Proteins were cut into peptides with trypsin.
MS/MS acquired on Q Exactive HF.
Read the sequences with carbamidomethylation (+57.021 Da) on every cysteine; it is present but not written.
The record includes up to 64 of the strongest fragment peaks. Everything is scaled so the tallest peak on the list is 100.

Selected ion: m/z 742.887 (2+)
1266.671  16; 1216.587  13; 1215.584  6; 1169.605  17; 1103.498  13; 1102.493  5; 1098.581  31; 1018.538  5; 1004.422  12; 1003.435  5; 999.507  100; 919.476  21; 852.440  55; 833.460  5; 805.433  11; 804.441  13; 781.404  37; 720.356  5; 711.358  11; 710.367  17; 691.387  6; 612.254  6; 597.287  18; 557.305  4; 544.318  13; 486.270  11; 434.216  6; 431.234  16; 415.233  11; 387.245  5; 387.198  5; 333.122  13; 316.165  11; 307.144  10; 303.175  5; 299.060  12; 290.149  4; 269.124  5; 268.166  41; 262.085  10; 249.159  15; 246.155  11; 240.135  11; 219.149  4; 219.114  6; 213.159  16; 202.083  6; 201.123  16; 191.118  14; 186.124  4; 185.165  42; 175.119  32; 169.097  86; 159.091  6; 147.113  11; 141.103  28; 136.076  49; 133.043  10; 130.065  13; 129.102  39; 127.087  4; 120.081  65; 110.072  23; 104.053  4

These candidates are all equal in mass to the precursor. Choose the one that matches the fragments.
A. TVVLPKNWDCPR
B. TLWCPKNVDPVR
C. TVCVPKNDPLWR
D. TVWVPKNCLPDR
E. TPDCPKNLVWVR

D
Tally of matched b and y ions: 2 for A, 3 for B, 2 for C, 7 for D and 1 for E.

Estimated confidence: 99%
Peak identities:
- 999.507: y8
- 175.119: y1
- 1098.581: b9
- 201.123: b2
- 486.270: b4
- 133.043: immonium C(cam)
- 159.091: immonium W
- 387.198: b3
- 290.149: y2